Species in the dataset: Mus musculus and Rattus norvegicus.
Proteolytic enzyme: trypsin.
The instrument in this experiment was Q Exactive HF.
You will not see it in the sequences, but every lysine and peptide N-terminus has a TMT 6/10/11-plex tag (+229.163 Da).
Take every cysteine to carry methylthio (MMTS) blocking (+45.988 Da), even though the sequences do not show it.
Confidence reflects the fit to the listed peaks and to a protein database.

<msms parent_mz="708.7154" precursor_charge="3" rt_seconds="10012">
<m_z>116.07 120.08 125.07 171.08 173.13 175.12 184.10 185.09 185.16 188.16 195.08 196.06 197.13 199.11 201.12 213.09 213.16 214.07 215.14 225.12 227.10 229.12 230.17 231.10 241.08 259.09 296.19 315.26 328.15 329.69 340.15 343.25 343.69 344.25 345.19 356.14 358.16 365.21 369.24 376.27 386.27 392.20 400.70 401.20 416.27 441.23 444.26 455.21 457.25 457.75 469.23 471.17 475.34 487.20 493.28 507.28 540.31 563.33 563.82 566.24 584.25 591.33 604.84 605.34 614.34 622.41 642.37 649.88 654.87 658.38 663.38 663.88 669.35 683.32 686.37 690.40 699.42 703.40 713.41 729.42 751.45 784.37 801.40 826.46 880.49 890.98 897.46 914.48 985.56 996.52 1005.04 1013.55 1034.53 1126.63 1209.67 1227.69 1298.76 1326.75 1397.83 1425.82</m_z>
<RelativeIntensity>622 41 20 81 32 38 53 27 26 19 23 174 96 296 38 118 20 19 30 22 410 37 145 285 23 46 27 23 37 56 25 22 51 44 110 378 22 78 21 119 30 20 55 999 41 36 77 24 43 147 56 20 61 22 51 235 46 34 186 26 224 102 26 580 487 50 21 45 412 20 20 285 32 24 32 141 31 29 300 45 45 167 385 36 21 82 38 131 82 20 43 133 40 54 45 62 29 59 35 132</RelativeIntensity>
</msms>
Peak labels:
y1+ 116.07
y2+ 231.10
b1+ 386.27
b4+ 686.37
b4++ 343.69
b5+ 801.40
b5++ 401.20
b6+ 914.48
b6++ 457.75
b7+ 1013.55
b7++ 507.28
b8+ 1126.63
b8++ 563.82
b9+ 1227.69
b9++ 614.34
b10+ 1326.75
b10++ 663.88
b11+ 1425.82
b11++ 713.41
b13++ 826.46
b14++ 890.98
b16++ 1005.04
y2-H2O+ 213.09
y4-H2O+ 455.21
y5-H2O+ 584.25
b3-NH3+ 540.31
b4-NH3+ 669.35
b5-NH3+ 784.37
b5-H2O++ 392.20
b7-NH3+ 996.52
b9-H2O+ 1209.67
b9-H2O++ 605.34
b10-H2O++ 654.87
a4+ 658.38
a7+ 985.56
a10+ 1298.76
a11+ 1397.83
int TV-CO 173.13
int IV-CO 185.16
int VP 197.13
int PE-CO 199.11
int TV 201.12
int IV 213.16
int IT 215.14
int PE 227.10
int DI 229.12
int EE-H2O 241.08
int EE 259.09
int VVP 296.19
int EDI-H2O 340.15
int PEE 356.14
int EDI 358.16
int PEEI 469.23
int EEID 487.20
tag ion 230.17
Candidate peptides: {"RGNEDIVITVVPEEIDP": "99%"}
Modified residues: only the fixed ones
Chemical formula: C90[13C]4H155N22[15N]O32
Monoisotopic mass: 2123.1313 Da
Error: -3.3 ppm
Share of listed intensity explained: 80%
Backbone bonds with an ion: 13 of 16
Protein's organism: Rattus norvegicus
Neutral mass: 2123.124 Da
Order not shown by the fragments: G2-E4, P12-E13